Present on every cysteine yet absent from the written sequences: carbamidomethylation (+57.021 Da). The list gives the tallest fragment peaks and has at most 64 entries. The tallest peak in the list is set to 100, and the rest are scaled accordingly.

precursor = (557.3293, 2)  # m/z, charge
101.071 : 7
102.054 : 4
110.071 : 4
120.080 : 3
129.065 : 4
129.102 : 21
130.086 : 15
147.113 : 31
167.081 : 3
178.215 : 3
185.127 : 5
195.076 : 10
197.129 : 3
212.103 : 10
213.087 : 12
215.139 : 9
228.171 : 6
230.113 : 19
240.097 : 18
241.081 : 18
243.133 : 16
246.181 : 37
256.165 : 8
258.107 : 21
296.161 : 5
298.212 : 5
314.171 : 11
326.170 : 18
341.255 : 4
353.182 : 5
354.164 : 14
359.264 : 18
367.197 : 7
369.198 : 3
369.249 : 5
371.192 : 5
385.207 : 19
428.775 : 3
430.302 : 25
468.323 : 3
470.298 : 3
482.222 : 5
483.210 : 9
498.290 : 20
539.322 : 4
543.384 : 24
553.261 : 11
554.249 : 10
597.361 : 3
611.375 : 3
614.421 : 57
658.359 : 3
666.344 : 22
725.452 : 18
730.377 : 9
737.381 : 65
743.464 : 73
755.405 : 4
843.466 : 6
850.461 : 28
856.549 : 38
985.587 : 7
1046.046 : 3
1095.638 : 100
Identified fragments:
147.113  y1 +K
246.181  y2 +V
359.264  y3 +I
430.302  y4 +A
543.384  y5 +L
614.421  y6 +A
743.464  y7 +E
856.549  y8 +I
428.775  y8²⁺
985.587  y9 +E
258.107  b2 +QE
371.192  b3 +I
129.102  y1-H2O
130.086  y1-NH3
228.171  y2-H2O
341.255  y3-H2O
725.452  y7-H2O
240.097  b2-H2O
241.081  b2-NH3
353.182  b3-H2O
354.164  b3-NH3
482.222  b4-H2O
483.210  b4-NH3
553.261  b5-H2O
554.249  b5-NH3
666.344  b6-H2O
737.381  b7-H2O
850.461  b8-H2O
101.071  a1
230.113  a2
185.127  internal AL
215.139  internal EI-CO
243.133  internal EI
256.165  internal ALA
296.161  internal IEA-H2O
298.212  internal LAI
314.171  internal IEA
369.249  internal ALAI
385.207  internal EALA
102.054  Imm-E
Shortlist: {"QEIEALAIVK": "confident"}
Theoretical neutral mass: 1112.6441 Da
Error: -0.1 ppm
Explained intensity: 75%
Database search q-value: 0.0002

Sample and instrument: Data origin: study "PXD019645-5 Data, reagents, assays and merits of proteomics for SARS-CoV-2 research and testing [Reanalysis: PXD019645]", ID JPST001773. enzyme=trypsin. Acquired on Orbitrap Fusion Lumos.